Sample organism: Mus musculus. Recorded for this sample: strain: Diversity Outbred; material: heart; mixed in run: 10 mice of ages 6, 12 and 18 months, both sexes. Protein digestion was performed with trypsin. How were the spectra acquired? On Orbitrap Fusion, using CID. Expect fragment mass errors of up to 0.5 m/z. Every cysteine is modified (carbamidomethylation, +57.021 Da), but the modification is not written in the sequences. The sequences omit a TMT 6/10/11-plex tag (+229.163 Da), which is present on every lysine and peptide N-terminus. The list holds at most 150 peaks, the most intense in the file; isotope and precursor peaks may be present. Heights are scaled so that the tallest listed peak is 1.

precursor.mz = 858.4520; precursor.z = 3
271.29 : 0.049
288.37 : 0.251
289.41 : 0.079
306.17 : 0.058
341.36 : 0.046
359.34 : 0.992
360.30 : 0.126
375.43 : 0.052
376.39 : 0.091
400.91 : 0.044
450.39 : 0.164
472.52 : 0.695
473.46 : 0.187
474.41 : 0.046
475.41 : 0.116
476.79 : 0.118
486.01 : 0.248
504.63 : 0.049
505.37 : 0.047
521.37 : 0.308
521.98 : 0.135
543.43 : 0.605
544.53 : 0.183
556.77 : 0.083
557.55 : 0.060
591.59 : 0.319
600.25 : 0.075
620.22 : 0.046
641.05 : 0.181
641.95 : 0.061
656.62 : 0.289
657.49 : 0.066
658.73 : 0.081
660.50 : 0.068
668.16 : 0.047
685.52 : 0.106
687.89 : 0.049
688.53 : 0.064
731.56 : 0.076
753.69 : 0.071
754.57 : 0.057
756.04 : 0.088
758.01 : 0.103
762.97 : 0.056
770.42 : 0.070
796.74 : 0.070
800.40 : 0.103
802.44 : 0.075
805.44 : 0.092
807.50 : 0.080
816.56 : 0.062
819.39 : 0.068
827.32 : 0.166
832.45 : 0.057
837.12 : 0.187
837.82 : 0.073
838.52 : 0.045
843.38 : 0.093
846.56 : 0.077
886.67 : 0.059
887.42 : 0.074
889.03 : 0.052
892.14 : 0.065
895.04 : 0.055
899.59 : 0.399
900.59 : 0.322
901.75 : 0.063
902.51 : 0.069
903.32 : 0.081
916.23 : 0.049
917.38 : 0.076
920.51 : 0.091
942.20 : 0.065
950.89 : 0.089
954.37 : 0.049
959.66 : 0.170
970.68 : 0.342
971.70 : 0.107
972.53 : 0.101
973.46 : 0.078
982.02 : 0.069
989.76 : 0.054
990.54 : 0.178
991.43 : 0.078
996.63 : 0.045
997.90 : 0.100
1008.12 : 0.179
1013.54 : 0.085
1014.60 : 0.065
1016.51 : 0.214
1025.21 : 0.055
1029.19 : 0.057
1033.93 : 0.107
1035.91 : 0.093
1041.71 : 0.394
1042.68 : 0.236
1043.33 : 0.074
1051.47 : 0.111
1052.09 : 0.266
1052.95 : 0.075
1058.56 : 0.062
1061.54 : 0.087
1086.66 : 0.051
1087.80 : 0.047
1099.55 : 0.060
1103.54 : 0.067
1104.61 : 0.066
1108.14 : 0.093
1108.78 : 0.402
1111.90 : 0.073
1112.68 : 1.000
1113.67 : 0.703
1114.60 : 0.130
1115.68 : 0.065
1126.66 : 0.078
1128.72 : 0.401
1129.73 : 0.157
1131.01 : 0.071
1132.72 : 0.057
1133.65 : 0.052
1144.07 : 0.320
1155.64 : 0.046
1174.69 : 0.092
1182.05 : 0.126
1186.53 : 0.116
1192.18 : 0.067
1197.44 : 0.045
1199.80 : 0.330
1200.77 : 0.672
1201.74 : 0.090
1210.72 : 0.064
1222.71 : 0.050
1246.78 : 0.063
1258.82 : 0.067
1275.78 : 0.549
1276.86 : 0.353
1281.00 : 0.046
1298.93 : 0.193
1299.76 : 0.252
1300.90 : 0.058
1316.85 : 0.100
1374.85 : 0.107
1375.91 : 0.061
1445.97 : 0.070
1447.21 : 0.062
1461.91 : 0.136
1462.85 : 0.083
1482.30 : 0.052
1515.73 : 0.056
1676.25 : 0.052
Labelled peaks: 288.37 is y2+ +LR; 359.34 is y3+ +A; 472.52 is y4+ +L; 543.43 is y5+ +A; 656.62 is y6+ +L; 1013.54 is y9+ +NNE; 1128.72 is y10+ +D; 1275.78 is y11+ +M[Oxidation]; 1374.85 is y12+ +V; 1461.91 is y13+ +S; 731.56 is y13++; 475.41 is b3+ +GST; 685.52 is b5+ +PL; 970.68 is b8+ +DVA; 486.01 is b8++; 1041.71 is b9+ +A; 1112.68 is b10+ +A; 1199.80 is b11+ +S; 1298.93 is b12+ +V; 1445.97 is b13+ +M[Oxidation]; 895.04 is b16++ +DNN; 959.66 is b17++ +E; 1108.14 is b20++ +LAL; 271.29 is y2-NH3+; 341.36 is y3-H2O+; 996.63 is y9-NH3+; 758.01 is y14-H2O++; 591.59 is b11-H2O++; 641.05 is b12-H2O++; 450.39 is y8++ or b7++; 899.59 is b7+ or y8+; 1144.07 is y22++ or b21++; 360.30 is y3+ M+1; 473.46 is y4+ M+1; 544.53 is y5+ M+1; 971.70 is b8+ M+1; 1014.60 is y9+ M+1; 1042.68 is b9+ M+1; 1113.67 is b10+ M+1; 1129.73 is y10+ M+1; 1276.86 is y11+ M+1; 1375.91 is y12+ M+1; 1462.85 is y13+ M+1
ID: GSTPLDVAAASVM[Oxidation]DNNELALALR
Probability: 99%
Modified residues: oxidation on M13; Theoretical neutral mass: 2572.3370 Da; Precursor error: -1.1 ppm; Cleavages seen: 15 of 22; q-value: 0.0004; Source protein: Ryanodine receptor 2 (Ryr2, E9Q401); Precursor neutral mass: 2572.334 Da; Order not shown by the fragments: G1-T3, P4-L5, D6-A8, L22-R23